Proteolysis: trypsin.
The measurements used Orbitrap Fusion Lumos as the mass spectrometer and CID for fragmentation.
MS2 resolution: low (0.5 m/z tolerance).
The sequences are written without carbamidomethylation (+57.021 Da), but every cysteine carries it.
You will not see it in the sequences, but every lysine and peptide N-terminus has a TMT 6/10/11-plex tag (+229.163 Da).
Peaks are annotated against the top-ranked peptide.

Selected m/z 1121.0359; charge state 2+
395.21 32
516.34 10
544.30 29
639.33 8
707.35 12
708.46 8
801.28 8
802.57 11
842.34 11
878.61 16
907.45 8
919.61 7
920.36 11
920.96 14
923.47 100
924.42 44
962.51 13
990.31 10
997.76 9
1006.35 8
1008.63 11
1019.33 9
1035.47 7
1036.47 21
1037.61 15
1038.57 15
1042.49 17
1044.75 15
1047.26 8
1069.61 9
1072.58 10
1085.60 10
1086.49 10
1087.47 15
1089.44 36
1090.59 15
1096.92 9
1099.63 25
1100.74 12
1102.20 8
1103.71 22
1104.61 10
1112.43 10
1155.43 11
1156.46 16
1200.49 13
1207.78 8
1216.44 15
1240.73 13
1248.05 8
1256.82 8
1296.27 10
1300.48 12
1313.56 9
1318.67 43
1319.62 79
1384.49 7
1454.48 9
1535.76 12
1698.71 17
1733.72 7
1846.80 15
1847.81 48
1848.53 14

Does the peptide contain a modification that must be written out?
No modification to report.

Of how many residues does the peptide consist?
Length: 17 residues.

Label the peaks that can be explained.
{"y(3)": 395.21, "y(9)": 1042.49, "y(11)": 1318.67, "b(3)": 544.30, "b(4)": 707.35, "b(6)": 923.47, "b(7)": 1086.49, "b(9)": 1313.56, "b(10)": 1384.49, "b(14)": 1846.80, "b(7)-17": 1069.61, "a(3)": 516.34, "b(6) M+1": 924.42}

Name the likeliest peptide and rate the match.
GQEYTDYINASFIDGYR
Probability correct: 99%

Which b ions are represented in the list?
b3, b4, b6, b7, b9, b10 and b14.

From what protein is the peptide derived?
Receptor-type tyrosine-protein phosphatase epsilon (PTPRE, P23469), residues 475 to 491.